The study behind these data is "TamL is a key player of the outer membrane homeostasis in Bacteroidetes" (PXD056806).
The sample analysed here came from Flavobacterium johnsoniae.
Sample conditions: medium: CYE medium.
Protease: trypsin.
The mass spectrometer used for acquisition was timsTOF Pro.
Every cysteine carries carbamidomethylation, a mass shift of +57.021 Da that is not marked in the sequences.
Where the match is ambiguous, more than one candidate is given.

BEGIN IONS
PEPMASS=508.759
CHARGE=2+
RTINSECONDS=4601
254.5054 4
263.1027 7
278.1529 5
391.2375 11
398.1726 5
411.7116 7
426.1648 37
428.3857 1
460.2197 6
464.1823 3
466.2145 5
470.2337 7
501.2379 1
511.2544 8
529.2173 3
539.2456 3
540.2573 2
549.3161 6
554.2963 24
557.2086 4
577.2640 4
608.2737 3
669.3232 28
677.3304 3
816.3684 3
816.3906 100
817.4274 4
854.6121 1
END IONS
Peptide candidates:
#1 SLFDYLMK	very high, 99%
Chemical formula: C48H73N9O13S
Monoisotopic mass: 1015.5049 Da
Bond coverage: 5 of 7
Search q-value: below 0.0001
Protein's organism: Flavobacterium johnsoniae
Neutral mass: 1015.503 Da
Fragment matches: y6 (816.3906), internal FDY (426.1648), y5 (669.3232), y4 (554.2963), y3 (391.2375), internal FD (263.1027), y2 (278.1529), b5-H2O (608.2737), internal LFDY (539.2456)